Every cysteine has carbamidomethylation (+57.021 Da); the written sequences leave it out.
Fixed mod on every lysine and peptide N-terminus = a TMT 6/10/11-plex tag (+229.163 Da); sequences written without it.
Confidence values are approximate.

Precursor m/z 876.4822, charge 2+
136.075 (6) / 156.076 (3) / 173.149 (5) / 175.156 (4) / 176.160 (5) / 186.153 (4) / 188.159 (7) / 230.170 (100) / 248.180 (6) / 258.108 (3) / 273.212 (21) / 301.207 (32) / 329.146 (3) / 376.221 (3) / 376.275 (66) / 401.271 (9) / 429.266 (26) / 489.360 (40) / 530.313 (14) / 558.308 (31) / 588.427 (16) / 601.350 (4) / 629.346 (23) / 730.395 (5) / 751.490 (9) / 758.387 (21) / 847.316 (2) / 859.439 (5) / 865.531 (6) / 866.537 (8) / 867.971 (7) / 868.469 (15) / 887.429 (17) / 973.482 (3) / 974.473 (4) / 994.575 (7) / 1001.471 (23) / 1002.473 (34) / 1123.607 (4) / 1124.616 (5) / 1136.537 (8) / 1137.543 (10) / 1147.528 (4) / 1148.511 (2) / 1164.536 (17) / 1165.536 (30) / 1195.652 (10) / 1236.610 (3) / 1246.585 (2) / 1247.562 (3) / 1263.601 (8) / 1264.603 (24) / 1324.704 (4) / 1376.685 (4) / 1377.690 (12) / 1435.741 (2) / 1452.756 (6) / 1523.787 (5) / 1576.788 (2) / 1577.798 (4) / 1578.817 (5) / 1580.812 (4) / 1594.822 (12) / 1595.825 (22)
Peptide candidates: {"AQEAEENYVIK": 0.99}
Modifications: only the fixed ones
Elemental formula: C72[13C]8H128N16[15N]2O25
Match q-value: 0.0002
Residues whose order the peaks leave open: none
What each peak is: 136.075 [Imm-Y], 230.170 [cleaved tag], 258.108 [internal QE], 273.212 [a1+], 301.207 [b1+], 329.146 [internal QEA], 376.221 [internal YVI], 376.275 [y1+], 401.271 [a2+], 429.266 [b2+], 489.360 [y2+], 530.313 [a3+], 558.308 [b3+], 588.427 [y3+], 601.350 [a4+], 629.346 [b4+], 730.395 [a5+], 751.490 [y4+], 758.387 [b5+], 859.439 [a6+], 865.531 [y5+], 867.971 [parent-NH3++], 887.429 [b6+], 973.482 [a7+], 994.575 [y6+], 1001.471 [b7+], 1123.607 [y7+], 1136.537 [a8+], 1137.543 [a8+ isotope], 1164.536 [b8+], 1246.585 [b9-NH3+], 1263.601 [b9+], 1376.685 [b10+]

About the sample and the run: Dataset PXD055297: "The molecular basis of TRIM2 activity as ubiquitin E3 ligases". Organisms in this study: Homo sapiens and Mus musculus. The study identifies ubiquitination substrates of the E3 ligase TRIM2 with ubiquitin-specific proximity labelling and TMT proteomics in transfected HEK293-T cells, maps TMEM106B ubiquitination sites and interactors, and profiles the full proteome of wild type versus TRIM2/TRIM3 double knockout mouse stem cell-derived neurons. Conditions of this sample: method: TMT isobaric labelling, high pH reversed-phase fractionation, nanoLC-MS/MS DDA; fraction: fraction 7. The digest was prepared with trypsin. Peptide fragmentation: HCD.